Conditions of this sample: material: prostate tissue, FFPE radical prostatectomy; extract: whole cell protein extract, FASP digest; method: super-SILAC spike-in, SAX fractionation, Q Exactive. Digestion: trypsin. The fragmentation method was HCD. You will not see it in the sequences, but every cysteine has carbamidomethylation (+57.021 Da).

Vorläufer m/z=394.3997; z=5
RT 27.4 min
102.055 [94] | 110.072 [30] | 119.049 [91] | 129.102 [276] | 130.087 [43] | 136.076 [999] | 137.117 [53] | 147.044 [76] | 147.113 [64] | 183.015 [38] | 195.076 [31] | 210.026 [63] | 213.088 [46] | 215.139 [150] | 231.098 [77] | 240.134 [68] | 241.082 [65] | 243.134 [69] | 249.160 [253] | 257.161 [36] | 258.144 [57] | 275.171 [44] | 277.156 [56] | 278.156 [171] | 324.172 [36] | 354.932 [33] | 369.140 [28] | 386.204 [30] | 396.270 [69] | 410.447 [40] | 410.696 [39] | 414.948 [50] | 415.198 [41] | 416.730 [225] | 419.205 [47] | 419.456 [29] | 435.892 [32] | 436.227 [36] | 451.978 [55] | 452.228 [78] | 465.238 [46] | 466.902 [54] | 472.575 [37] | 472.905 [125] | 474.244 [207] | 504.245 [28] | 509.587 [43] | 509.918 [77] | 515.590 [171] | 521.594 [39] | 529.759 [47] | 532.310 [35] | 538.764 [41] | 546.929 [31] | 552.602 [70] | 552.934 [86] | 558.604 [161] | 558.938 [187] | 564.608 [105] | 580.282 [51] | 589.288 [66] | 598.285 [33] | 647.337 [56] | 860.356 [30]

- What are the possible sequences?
  YLEEQKTEN[Deamidated]GKDKEQK
Probability correct: 99%

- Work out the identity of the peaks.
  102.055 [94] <imm. E> | 110.072 [30] <?> | 119.049 [91] <?> | 129.102 [276] <y1-H2O> | 130.087 [43] <y1-NH3> | 136.076 [999] <imm. Y> | 137.117 [53] <?> | 147.044 [76] <?> | 147.113 [64] <y1> | 183.015 [38] <?> | 195.076 [31] <?> | 210.026 [63] <?> | 213.088 [46] <int TE-H2O> | 215.139 [150] <int LE-CO> | 231.098 [77] <int TE> | 240.134 [68] <?> | 241.082 [65] <?> | 243.134 [69] <int LE> | 249.160 [253] <a2> | 257.161 [36] <y2-H2O> | 258.144 [57] <y2-NH3> | 275.171 [44] <y2> | 277.156 [56] <b2> | 278.156 [171] <y7+++> | 324.172 [36] <y5++> | 354.932 [33] <?> | 369.140 [28] <?> | 386.204 [30] <y3-H2O> | 396.270 [69] <?> | 410.447 [40] <?> | 410.696 [39] <?> | 414.948 [50] <?> | 415.198 [41] <?> | 416.730 [225] <y7++> | 419.205 [47] <?> | 419.456 [29] <?> | 435.892 [32] <y11+++> | 436.227 [36] <y11+++ 13C> | 451.978 [55] <?> | 452.228 [78] <?> | 465.238 [46] <y8-H2O++> | 466.902 [54] <?> | 472.575 [37] <?> | 472.905 [125] <?> | 474.244 [207] <y8++> | 504.245 [28] <?> | 509.587 [43] <?> | 509.918 [77] <?> | 515.590 [171] <?> | 521.594 [39] <y13+++> | 529.759 [47] <y9-H2O++> | 532.310 [35] <y4> | 538.764 [41] <y9++> | 546.929 [31] <?> | 552.602 [70] <?> | 552.934 [86] <?> | 558.604 [161] <?> | 558.938 [187] <?> | 564.608 [105] <y14+++> | 580.282 [51] <y10-H2O++> | 589.288 [66] <y10++> | 598.285 [33] <?> | 647.337 [56] <y5> | 860.356 [30] <?>